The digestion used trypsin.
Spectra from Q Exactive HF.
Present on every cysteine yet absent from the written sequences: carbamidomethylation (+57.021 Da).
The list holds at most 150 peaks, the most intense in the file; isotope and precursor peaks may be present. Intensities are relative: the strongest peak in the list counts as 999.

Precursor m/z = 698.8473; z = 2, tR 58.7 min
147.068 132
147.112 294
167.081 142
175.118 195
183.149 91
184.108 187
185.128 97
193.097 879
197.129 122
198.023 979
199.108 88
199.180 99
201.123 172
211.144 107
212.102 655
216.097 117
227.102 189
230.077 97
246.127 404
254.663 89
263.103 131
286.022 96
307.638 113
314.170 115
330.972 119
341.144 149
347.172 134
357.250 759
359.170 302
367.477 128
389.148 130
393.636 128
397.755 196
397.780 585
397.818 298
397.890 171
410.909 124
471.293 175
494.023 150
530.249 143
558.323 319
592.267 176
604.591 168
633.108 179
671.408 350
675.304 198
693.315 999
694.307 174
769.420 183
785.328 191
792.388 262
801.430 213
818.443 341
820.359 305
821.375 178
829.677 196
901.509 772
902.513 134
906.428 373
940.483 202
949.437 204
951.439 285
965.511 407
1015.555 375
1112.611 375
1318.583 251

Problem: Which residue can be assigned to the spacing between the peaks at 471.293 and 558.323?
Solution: The match is serine (S): gap 87.030, residue mass 87.032.

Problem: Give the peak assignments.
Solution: 147.112 y1 +K, 357.250 y3 +PL, 471.293 y4 +N, 558.323 y5 +S, 671.408 y6 +L, 818.443 y7 +M(ox), 965.511 y8 +F, 901.509 y8-64, 1015.555 y9-64, 1112.611 y10-64, 193.097 a2, 359.170 PNF internal, 902.513 y8-64 isotope

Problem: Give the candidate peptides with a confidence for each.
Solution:
1) GYPNFM(ox)LSNPLK - 99%

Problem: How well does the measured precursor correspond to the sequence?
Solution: The error is -4.0 ppm relative to the theoretical m/z of 698.8501.

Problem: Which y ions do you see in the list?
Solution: y1, y3, y4, y5, y6, y7 and y8.